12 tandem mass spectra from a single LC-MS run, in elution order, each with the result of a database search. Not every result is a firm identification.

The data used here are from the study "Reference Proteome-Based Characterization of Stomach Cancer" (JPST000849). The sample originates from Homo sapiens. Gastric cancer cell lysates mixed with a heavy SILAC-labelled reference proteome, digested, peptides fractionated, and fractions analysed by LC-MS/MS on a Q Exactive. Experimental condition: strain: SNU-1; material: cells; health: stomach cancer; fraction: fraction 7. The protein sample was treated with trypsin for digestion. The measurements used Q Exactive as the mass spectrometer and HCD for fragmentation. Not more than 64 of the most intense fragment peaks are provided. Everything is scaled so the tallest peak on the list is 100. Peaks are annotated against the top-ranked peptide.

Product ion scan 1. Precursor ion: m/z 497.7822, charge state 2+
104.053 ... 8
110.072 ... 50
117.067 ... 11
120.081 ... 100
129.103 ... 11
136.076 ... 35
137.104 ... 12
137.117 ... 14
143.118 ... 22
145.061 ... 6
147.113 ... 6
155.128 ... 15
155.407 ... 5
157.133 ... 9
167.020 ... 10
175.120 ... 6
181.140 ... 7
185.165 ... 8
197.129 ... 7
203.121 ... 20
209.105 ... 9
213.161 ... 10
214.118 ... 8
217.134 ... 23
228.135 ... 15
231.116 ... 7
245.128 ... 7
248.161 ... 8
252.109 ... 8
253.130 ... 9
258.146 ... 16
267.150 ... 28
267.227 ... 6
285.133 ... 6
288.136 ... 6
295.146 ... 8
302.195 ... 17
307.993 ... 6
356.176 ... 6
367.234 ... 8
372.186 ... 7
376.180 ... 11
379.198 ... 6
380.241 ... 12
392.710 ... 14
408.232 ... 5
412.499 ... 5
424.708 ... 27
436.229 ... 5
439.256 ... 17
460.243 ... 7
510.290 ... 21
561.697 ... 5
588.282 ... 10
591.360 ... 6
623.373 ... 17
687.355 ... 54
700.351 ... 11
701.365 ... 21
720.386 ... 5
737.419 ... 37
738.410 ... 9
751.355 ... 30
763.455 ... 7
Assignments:
- y1+ +K[Label:13C(6)15N(2)], 155.128
- y2+ +F, 302.195
- y3+ +H, 439.256
- y4+ +A, 510.290
- y5+ +I, 623.373
- y6+ +N, 737.419
- b2+ +SG, 145.061
- b3+ +L, 258.146
- b4+ +N, 372.186
- y1-H2O+, 137.117
- y6-NH3+, 720.386
- a2+, 117.067
- int(NIAH), 436.229
- imm(H), 110.072
- imm(F), 120.081
Ranked matches: {"SGLNIAHFK[Label:13C(6)15N(2)]": "99%"}
Intensity explained: 37%
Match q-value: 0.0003
Protein match: Lanosterol 14-alpha demethylase (CYP51A1, Q16850)

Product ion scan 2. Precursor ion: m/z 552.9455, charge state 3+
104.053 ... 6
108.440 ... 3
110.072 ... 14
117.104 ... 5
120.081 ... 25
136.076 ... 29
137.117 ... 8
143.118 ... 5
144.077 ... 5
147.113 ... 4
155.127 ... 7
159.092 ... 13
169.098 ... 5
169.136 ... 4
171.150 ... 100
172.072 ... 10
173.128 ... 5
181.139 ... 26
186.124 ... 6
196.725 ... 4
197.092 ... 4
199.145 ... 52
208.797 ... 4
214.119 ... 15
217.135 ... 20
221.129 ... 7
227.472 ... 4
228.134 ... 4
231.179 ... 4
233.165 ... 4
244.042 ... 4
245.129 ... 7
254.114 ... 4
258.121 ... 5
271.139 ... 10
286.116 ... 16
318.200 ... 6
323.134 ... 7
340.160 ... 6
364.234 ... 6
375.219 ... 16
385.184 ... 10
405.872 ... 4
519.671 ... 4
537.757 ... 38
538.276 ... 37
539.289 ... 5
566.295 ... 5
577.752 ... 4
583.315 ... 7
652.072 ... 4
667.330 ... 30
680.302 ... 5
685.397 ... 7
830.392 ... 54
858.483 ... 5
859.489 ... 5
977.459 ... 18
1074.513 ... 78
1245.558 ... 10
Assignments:
- y1+ +R[Label:13C(6)], 181.139
- y2+ +H, 318.200
- y3+ +G, 375.219
- y4+ +Y, 538.276
- y5+ +E, 667.330
- y6+ +Y, 830.392
- y7+ +F, 977.459
- y8+ +P, 1074.513
- y8++, 537.757
- y10+ +GN, 1245.558
- y11++ +N, 680.302
- b2+ +VV, 199.145
- b6+, 583.315
- b6-NH3+, 566.295
- a2+, 171.150
- int(NG-CO), 144.077
- int(NG), 172.072
- int(VN-CO), 186.124
- int(VN), 214.119
- int(PF-CO), 217.135
- int(PF), 245.129
- int(VNG), 271.139
- int(NGN), 286.116
- int(VNGN), 385.184
- imm(H), 110.072
- imm(F), 120.081
- imm(Y), 136.076
Ranked matches: {"VVVNGNPFYEYGHR[Label:13C(6)]": "99%"}
Intensity explained: 79%
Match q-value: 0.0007
Protein match: Galectin-4 (LGALS4, P56470)

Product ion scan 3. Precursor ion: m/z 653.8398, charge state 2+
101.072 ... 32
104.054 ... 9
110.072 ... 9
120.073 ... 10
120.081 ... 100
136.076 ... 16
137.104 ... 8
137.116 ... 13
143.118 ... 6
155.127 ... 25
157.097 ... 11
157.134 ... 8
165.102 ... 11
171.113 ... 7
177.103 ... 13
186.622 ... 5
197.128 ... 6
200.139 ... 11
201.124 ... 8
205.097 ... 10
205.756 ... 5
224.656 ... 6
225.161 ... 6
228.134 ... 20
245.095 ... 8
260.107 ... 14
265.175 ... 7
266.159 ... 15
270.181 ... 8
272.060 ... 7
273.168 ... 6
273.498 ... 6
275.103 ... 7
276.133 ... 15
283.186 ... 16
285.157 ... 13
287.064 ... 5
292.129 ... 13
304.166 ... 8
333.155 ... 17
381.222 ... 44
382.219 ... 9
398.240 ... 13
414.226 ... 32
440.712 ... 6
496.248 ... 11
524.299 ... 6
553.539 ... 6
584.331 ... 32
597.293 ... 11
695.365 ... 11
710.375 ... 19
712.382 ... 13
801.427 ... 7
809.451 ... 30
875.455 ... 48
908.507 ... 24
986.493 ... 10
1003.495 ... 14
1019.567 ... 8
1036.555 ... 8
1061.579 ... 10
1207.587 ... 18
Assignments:
- y1+ +K[Label:13C(6)15N(2)], 155.127
- y2+ +Q, 283.186
- y3+ +M, 414.226
- y5+ +GI, 584.331
- y7+ +YQ, 875.455
- b2+ +VG, 157.097
- b3+ +F, 304.166
- y1-H2O+, 137.116
- y2-H2O+, 265.175
- y2-NH3+, 266.159
- y6-NH3+, 695.365
- y8-NH3+, 986.493
- int(GI-CO), 143.118
- int(GI), 171.113
- int(GF-CO), 177.103
- int(GF), 205.097
- int(MQ), 260.107
- int(FQ), 276.133
- int(QY), 292.129
- int(GFQ), 333.155
- imm(Q), 101.072
- imm(M), 104.054
- imm(F), 120.081
- imm(Y), 136.076
Ranked matches: {"VGFQYQGIMQK[Label:13C(6)15N(2)]": "99%"}
Intensity explained: 53%
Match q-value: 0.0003
Protein match: YLP motif-containing protein 1 (YLPM1, P49750)

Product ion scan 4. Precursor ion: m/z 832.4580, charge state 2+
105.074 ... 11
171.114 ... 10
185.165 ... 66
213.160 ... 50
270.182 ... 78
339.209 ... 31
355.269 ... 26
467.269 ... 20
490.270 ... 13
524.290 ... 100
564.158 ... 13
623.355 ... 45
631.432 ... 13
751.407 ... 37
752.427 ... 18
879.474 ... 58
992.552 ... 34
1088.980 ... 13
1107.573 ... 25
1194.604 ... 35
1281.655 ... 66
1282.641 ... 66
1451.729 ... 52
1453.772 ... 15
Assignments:
- y3+ +SAR[Label:13C(6)], 339.209
- y5+ +GA, 467.269
- y6+ +G, 524.290
- y7+ +V, 623.355
- y8+ +Q, 751.407
- y9+ +Q, 879.474
- y10+ +L, 992.552
- y11+ +D, 1107.573
- y12+ +S, 1194.604
- y13+ +S, 1281.655
- y15+ +GL, 1451.729
- b2+ +VI, 213.160
- b3+ +G, 270.182
- a2+, 185.165
- int(IG), 171.114
Ranked matches: {"VIGLSSDLQQVGGASAR[Label:13C(6)]": "99%"}
Intensity explained: 79%
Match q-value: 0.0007
Protein match: Eukaryotic translation initiation factor 3 subunit F (EIF3F, O00303)

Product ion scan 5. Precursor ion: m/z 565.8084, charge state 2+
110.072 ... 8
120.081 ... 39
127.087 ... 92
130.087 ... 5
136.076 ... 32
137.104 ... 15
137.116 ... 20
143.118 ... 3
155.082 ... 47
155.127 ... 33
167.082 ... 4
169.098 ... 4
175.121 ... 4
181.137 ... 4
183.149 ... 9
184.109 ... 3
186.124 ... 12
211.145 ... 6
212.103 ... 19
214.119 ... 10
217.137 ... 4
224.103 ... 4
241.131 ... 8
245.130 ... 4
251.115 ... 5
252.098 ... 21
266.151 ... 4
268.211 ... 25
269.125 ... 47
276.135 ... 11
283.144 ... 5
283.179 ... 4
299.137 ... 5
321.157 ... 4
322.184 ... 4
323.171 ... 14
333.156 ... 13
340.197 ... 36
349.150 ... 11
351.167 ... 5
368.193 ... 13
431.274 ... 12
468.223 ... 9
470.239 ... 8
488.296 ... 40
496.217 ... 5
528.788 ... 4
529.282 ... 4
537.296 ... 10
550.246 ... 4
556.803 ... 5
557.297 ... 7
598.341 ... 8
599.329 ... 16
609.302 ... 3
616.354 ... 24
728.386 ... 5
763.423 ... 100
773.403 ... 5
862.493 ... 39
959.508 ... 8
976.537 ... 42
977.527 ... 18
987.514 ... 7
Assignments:
- y1+ +K[Label:13C(6)15N(2)], 155.127
- y2+ +L, 268.211
- y3+ +Y, 431.274
- y4+ +G, 488.296
- y5+ +Q, 616.354
- y6+ +F, 763.423
- y7+ +V, 862.493
- y8+ +N, 976.537
- y9++ +P, 537.296
- b2+ +GP, 155.082
- b3+ +N, 269.125
- b4+ +V, 368.193
- y1-H2O+, 137.116
- y5-NH3+, 599.329
- y8-NH3+, 959.508
- y9-NH3++, 528.788
- b3-H2O+, 251.115
- b3-NH3+, 252.098
- b4-NH3+, 351.167
- a2+, 127.087
- a3+, 241.131
- a4+, 340.197
- precursor-H2O++, 556.803
- precursor-NH3++, 557.297
- int(PN-CO), 184.109
- int(NV-CO), 186.124
- int(PN), 212.103
- int(NV), 214.119
- int(FQ), 276.135
- int(FQG), 333.156
- int(QGY), 349.150
- int(FQGY), 496.217
- imm(F), 120.081
- imm(Y), 136.076
Ranked matches: {"GPNVFQGYLK[Label:13C(6)15N(2)]": "99%"}
Intensity explained: 82%
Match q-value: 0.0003
Protein match: Long-chain-fatty-acid--CoA ligase 1 (ACSL1, P33121)

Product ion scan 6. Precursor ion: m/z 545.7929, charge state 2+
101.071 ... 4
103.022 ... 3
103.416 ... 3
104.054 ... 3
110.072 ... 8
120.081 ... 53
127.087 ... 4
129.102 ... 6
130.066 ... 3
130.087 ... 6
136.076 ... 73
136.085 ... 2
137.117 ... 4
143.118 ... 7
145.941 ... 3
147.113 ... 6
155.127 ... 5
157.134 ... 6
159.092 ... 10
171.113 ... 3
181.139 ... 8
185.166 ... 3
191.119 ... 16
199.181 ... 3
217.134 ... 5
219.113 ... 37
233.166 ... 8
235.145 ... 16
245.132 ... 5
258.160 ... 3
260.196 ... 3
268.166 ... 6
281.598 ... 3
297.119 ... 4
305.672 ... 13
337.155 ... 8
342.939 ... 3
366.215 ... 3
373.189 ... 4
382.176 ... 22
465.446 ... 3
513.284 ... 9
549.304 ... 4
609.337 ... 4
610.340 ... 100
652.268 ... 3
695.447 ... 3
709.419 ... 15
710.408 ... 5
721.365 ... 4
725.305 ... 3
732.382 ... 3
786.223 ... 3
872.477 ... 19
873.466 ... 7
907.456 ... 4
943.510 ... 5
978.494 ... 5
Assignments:
- y1+ +R[Label:13C(6)], 181.139
- y4+ +GAG, 366.215
- y5+ +F, 513.284
- y6+ +P, 610.340
- y6++, 305.672
- y7+ +V, 709.419
- y8+ +Y, 872.477
- y9+ +A, 943.510
- b2+ +FA, 219.113
- b3+ +Y, 382.176
- a2+, 191.119
- int(PFGA), 373.189
- imm(F), 120.081
- imm(Y), 136.076
Ranked matches: {"FAYVPFGAGR[Label:13C(6)]": "99%"}
Intensity explained: 65%
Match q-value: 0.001
Protein match: Lanosterol 14-alpha demethylase (CYP51A1, Q16850)

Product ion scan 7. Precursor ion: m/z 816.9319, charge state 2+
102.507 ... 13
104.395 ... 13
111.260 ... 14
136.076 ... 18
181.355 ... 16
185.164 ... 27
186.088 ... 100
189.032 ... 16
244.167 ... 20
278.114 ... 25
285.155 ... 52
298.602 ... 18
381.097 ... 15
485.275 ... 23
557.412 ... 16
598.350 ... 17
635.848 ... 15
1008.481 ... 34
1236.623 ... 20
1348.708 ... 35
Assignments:
- y8+, 1008.481
- y11+ +INL, 1348.708
- b2+ +GQ, 186.088
- b3+ +V, 285.155
Ranked matches: {"GQVINLDQLHSSWK[Label:13C(6)15N(2)]": "45%", "something unlisted": "55%"}

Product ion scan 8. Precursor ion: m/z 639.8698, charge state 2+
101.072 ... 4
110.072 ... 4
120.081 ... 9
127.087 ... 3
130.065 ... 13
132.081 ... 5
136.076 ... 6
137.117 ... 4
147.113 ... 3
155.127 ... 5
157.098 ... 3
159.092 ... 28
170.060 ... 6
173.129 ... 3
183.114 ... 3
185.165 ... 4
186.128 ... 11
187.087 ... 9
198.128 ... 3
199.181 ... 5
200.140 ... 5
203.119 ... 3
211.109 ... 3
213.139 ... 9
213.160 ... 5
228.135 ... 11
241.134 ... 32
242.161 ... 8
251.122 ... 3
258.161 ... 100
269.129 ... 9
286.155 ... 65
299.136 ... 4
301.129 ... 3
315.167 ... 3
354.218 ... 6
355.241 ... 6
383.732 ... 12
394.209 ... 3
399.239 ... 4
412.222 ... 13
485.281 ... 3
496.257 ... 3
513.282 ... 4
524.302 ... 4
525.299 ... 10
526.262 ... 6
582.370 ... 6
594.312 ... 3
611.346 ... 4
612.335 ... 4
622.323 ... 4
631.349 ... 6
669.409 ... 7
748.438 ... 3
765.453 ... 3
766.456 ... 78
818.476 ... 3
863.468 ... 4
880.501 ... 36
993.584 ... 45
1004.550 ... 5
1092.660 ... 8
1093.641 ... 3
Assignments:
- y1+ +K[Label:13C(6)15N(2)], 155.127
- y2+ +S, 242.161
- y3+ +I, 355.241
- y6+ +GGL, 582.370
- y7+ +S, 669.409
- y8+ +P, 766.456
- y8++, 383.732
- y9+ +N, 880.501
- y10+ +I, 993.584
- y11+ +V, 1092.660
- b2+ +WV, 286.155
- b3+ +I, 399.239
- b4+ +N, 513.282
- y1-H2O+, 137.117
- y8-H2O+, 748.438
- y9-NH3+, 863.468
- b4-NH3+, 496.257
- a2+, 258.161
- precursor-NH3++, 631.349
- int(VI-CO), 185.165
- int(IN-CO), 200.140
- int(VI), 213.160
- int(IN), 228.135
- int(NPS), 299.136
- int(SGGL), 315.167
- int(INPS), 412.222
- imm(W), 159.092
Ranked matches: {"WVINPSGGLISK[Label:13C(6)15N(2)]": "99%"}
Intensity explained: 70%
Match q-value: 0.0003
Protein match: Sterol carrier protein 2 (SCP2, P22307)

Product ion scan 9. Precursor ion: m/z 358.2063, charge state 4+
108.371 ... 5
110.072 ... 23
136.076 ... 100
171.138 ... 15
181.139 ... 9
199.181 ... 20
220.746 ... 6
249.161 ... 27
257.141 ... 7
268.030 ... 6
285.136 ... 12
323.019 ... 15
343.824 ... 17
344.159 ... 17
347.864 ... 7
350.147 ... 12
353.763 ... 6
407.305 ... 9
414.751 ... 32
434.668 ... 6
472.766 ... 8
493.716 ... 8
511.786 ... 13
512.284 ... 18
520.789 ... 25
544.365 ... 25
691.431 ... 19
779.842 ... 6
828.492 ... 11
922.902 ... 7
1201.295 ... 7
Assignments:
- y1+ +R[Label:13C(6)], 181.139
- y3+ +LL, 407.305
- y4+ +H, 544.365
- y5+ +F, 691.431
- y6+ +H, 828.492
- y6++, 414.751
- y8++ +PD, 520.789
- y8-H2O++, 511.786
- a2+, 199.181
- int(HF-CO), 257.141
- int(HF), 285.136
- int(PDH), 350.147
- imm(H), 110.072
- imm(Y), 136.076
Ranked matches: {"LLYPDHFHLLR[Label:13C(6)]": "99%"}
Intensity explained: 64%
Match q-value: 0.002
Protein match: Serine/threonine-protein phosphatase 5 (PPP5C, P53041)

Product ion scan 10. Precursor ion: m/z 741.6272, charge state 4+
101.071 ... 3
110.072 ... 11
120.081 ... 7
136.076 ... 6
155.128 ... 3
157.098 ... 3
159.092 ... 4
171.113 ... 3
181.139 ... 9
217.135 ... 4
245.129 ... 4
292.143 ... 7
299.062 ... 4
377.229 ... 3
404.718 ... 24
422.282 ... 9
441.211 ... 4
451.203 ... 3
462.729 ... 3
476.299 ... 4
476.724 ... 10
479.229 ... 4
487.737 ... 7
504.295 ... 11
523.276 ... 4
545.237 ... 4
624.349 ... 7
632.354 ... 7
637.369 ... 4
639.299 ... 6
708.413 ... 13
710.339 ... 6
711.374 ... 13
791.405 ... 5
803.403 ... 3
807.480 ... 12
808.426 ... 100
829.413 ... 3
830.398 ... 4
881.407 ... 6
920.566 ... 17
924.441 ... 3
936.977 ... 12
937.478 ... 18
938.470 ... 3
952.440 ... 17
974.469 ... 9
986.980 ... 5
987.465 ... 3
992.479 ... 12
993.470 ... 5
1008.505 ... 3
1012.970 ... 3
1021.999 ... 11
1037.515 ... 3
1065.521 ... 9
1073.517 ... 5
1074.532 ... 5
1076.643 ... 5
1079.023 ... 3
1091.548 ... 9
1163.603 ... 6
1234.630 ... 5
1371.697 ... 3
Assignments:
- y1+ +R[Label:13C(6)], 181.139
- y3+ +QI, 422.282
- y5+ +SD, 624.349
- y6+ +S, 711.374
- y7+ +P, 808.426
- y7++, 404.718
- y11+, 1163.603
- y13+ +HA, 1371.697
- y17++, 936.977
- b3+ +GPH, 292.143
- b5+ +LV, 504.295
- b6+ +Q, 632.354
- b10+, 992.479
- b11+ +V, 1091.548
- b20++, 1021.999
- y7-NH3+, 791.405
- b10-H2O+, 974.469
- b10-H2O++, 487.737
- b11-NH3+, 1074.532
- a5+, 476.299
- int(PF-CO), 217.135
- int(PF), 245.129
- int(PFWAHA), 710.339
- imm(Q), 101.071
- imm(H), 110.072
- imm(F), 120.081
- imm(W), 159.092
- y17++ iso1, 937.478
Ranked matches: {"GPHLVQSDGTVPFWAHAGNAIPSSDQIR[Label:13C(6)]": "99%"}
Intensity explained: 63%
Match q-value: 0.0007
Protein match: Protein ERGIC-53 (LMAN1, P49257)

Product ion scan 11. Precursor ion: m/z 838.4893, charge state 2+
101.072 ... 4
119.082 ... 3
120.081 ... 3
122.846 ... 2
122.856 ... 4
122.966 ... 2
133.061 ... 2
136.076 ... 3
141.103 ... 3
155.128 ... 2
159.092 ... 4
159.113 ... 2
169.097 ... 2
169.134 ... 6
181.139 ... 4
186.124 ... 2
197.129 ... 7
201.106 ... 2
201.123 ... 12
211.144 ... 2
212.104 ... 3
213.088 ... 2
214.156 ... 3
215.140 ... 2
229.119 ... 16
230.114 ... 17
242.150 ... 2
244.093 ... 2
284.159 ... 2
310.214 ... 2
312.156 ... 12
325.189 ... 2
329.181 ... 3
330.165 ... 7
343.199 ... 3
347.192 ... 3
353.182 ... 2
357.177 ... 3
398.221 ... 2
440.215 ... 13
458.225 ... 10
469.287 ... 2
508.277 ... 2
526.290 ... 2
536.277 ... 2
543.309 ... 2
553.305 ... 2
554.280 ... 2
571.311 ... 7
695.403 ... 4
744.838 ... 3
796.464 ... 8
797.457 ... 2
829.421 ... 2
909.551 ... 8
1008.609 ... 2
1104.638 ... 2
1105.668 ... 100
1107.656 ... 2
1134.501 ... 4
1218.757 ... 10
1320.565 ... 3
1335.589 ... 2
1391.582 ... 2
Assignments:
- y1+ +R[Label:13C(6)], 181.139
- y6+, 695.403
- y7+ +T, 796.464
- y8+ +I, 909.551
- y9+ +V, 1008.609
- y10+ +P, 1105.668
- y11+ +L, 1218.757
- b2+ +DL, 229.119
- b3+ +T, 330.165
- b4+ +Q, 458.225
- b5+ +L, 571.311
- b3-H2O+, 312.156
- b4-H2O+, 440.215
- b5-H2O+, 553.305
- b5-NH3+, 554.280
- a2+, 201.123
- int(PV-CO), 169.134
- int(PV), 197.129
- int(LP), 211.144
- int(TQ-H2O), 212.104
- int(QL-CO), 214.156
- int(LT), 215.140
- int(TQ), 230.114
- int(QL), 242.150
- int(LPV), 310.214
- int(LTQ-H2O), 325.189
- int(NTI), 329.181
- int(LTQ), 343.199
- imm(Q), 101.072
Ranked matches: {"DLTQLPVITSNTIVR[Label:13C(6)]": "99%"}
Intensity explained: 77%
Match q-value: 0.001
Protein match: Protein transport protein Sec24B (SEC24B, O95487)

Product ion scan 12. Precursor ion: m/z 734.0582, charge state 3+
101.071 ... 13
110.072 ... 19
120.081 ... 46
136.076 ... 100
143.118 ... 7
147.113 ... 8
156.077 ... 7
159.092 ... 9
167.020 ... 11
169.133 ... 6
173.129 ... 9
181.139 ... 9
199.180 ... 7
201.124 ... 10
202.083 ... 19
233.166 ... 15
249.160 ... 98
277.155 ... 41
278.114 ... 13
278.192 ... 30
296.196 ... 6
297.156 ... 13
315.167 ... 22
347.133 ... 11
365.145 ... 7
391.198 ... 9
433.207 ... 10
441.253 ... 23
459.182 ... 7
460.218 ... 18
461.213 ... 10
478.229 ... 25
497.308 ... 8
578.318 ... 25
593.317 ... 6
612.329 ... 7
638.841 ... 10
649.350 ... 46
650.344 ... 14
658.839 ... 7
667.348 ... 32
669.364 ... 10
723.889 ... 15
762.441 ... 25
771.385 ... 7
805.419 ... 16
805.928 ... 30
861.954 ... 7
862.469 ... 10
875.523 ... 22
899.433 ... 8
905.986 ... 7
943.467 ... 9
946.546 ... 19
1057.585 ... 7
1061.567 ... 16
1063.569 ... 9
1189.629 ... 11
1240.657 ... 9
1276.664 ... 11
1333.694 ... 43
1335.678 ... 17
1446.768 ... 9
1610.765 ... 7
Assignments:
- y1+ +R[Label:13C(6)], 181.139
- y2+ +P, 278.192
- y3+ +Y, 441.253
- y4+ +H, 578.318
- y5+ +A, 649.350
- y6+ +I, 762.441
- y7+ +L, 875.523
- y8+ +A, 946.546
- y9+ +D, 1061.567
- y10+ +Q, 1189.629
- y11+ +S, 1276.664
- y11++, 638.841
- y12+ +G, 1333.694
- y12++, 667.348
- y13+ +I, 1446.768
- y13++, 723.889
- y14++ +Y, 805.419
- y15++ +I, 861.954
- b2+ +IY, 277.155
- b3+ +N, 391.198
- b4+ +S, 478.229
- y12-NH3++, 658.839
- b4-H2O+, 460.218
- a2+, 249.160
- int(SI-CO), 173.129
- int(SI), 201.124
- int(NS), 202.083
- int(YN), 278.114
- int(NSI-H2O), 297.156
- int(NSI), 315.167
- int(YNS-H2O), 347.133
- int(YNS), 365.145
- imm(Q), 101.071
- imm(H), 110.072
- imm(Y), 136.076
Ranked matches: {"IYNSIYIGSQDALIAHYPR[Label:13C(6)]": "99%"}
Intensity explained: 72%
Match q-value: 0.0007
Protein match: Splicing factor 3B subunit 1 (SF3B1, O75533)